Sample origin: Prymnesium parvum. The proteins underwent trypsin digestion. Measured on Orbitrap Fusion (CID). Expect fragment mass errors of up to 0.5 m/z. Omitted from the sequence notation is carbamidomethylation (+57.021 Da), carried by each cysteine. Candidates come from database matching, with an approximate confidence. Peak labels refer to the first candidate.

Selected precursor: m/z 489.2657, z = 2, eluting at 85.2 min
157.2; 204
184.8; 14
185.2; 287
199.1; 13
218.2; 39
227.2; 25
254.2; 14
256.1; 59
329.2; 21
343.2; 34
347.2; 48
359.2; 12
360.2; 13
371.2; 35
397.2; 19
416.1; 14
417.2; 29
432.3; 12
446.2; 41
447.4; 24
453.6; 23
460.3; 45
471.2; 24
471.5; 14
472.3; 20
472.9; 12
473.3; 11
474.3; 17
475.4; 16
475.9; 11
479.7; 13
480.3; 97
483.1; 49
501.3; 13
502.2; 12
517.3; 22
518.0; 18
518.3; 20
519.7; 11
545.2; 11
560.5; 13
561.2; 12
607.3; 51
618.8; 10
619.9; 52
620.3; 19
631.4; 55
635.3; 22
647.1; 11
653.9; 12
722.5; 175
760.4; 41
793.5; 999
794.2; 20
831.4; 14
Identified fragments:
218.2  y2 +AK
347.2  y3 +E
460.3  y4 +L
607.3  y5 +F
722.5  y6 +D
793.5  y7 +A
185.2  b2 +AL
256.1  b3 +A
371.2  b4 +D
518.3  b5 +F
631.4  b6 +L
760.4  b7 +E
329.2  y3-H2O
157.2  a2
343.2  a4
480.3  parent-H2O²⁺
Match: ALADFLEAK
Probability correct: 99%
Other contenders: none close
PTMs: none | Elemental formula: C45H72N10O14 | Error: -6.2 ppm | Intensity explained: 76% | Backbone bonds with an ion: 6 of 8 | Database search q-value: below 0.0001